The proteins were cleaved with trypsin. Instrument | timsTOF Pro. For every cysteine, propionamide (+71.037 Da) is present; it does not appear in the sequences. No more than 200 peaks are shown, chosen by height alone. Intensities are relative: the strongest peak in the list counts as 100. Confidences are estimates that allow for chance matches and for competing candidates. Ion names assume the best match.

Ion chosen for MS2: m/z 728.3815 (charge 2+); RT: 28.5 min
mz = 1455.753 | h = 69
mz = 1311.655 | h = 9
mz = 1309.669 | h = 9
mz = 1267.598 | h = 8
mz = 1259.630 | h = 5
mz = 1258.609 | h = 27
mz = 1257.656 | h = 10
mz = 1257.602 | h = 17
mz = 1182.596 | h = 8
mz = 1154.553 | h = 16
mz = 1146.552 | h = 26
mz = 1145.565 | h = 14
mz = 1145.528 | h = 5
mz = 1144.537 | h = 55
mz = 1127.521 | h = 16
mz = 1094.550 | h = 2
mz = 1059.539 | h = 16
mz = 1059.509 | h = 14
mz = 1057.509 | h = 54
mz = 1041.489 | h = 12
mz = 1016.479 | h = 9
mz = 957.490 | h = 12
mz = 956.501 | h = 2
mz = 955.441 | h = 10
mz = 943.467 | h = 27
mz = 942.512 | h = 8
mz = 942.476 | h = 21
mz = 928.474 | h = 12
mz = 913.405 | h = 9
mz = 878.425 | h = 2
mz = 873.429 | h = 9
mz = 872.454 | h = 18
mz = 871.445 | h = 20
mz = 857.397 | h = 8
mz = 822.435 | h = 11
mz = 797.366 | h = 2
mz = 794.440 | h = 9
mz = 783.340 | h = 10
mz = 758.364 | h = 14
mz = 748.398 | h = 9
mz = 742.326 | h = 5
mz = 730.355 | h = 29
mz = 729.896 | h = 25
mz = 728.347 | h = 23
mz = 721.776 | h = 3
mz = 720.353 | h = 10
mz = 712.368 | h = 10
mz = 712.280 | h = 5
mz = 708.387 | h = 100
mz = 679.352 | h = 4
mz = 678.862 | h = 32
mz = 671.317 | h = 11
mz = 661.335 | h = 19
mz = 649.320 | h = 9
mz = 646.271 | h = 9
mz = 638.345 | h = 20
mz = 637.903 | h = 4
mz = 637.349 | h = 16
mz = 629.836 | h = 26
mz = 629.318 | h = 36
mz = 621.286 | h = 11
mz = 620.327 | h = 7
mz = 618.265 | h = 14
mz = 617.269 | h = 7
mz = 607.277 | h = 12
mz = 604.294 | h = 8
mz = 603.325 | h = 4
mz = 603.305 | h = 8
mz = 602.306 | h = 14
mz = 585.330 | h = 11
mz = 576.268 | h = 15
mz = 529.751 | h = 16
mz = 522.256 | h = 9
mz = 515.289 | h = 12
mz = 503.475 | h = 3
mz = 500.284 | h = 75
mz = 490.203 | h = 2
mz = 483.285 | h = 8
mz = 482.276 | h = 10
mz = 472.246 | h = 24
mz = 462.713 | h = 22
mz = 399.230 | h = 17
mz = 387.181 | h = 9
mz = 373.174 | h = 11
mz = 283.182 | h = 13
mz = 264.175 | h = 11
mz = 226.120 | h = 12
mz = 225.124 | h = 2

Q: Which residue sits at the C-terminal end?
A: It is lysine (K).

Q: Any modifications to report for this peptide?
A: None to report.

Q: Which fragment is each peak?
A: 500.284 -> y4, 637.349 -> y5, 708.387 -> y6, 871.445 -> y7, 942.476 -> y8, 1057.509 -> y9, 1144.537 -> y10, 1257.602 -> y11, 629.318 -> y11^2, 678.862 -> y12^2, 585.330 -> b6, 748.398 -> b7, 956.501 -> b9, 1309.669 -> b12, 482.276 -> y4-H2O, 620.327 -> y5-NH3, 1127.521 -> y10-NH3, 872.454 -> y7 iso1

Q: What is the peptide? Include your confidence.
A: VVLSDAYAHPQQK, high, 99%

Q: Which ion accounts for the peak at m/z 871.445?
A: Identity of m/z 871.445: y7 - the last 7 residues (YAHPQQK), charge 1+.

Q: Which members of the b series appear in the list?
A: b6, b7, b9 and b12.